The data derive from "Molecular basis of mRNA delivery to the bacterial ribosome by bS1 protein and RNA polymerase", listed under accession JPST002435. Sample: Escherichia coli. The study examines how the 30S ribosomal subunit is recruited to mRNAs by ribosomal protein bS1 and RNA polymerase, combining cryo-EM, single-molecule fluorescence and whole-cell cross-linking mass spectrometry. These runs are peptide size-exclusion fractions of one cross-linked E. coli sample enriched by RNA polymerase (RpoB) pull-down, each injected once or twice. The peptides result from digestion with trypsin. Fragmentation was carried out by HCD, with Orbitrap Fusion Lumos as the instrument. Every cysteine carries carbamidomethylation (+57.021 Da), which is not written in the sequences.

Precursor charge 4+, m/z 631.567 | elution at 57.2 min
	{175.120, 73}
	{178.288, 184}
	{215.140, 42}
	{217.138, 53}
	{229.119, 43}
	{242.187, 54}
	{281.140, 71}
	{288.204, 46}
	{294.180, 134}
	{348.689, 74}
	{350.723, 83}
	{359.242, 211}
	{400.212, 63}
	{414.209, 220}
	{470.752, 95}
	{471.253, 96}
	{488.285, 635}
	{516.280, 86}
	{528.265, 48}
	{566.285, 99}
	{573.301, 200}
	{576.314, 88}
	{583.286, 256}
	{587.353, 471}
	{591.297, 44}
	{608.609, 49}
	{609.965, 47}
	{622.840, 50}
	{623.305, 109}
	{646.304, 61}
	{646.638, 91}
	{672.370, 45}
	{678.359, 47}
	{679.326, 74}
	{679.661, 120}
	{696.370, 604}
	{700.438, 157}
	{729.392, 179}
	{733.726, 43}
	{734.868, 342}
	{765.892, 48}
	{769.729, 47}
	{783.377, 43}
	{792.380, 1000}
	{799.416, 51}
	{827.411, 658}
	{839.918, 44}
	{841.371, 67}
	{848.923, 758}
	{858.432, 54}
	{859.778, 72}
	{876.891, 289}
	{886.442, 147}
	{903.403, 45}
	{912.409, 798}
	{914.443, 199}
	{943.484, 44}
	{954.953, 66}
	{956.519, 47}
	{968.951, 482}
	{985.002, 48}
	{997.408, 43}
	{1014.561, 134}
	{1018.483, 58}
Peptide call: ERAPELMIDGEMHGDAALVEAIR
ID confidence: 0.99
Modifications: none; Elemental formula: C106H175N31O36S2; Monoisotopic mass: 2522.2257 Da; Intensity explained: 83%; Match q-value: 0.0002; From protein: NADP-dependent malic enzyme (maeB, P76558); Neutral mass: 2522.239 Da; Stretches of unproven order: E1-E5, G10-M12, G14-D15
Fragment annotation:
792.380 → y15²⁺
912.409 → b17²⁺
848.923 → y16²⁺
827.411 → b7
488.285 → y4
696.370 → b6
968.951 → b18²⁺
587.353 → y5
734.868 → y14²⁺
876.891 → b16²⁺
583.286 → b5
414.209 → b7²⁺
359.242 → y3
914.443 → y17²⁺
700.438 → y6
294.180 → y5²⁺
1014.561 → y10
679.661 → b19³⁺ iso1
566.285 → y16³⁺
471.253 → y4-NH3
470.752 → b8²⁺
646.638 → b18³⁺ iso1
576.314 → y11²⁺
350.723 → y6²⁺
679.326 → b19³⁺
348.689 → b6²⁺
175.120 → y1
841.371 → b15²⁺
646.304 → b18³⁺
1018.483 → b19²⁺
799.416 → a7
608.609 → b17³⁺
528.265 → b9²⁺
678.359 → b6-H2O
609.965 → y17³⁺
288.204 → y2
903.403 → b17-H2O²⁺
839.918 → y16-H2O²⁺
783.377 → y15-H2O²⁺
229.119 → internal ID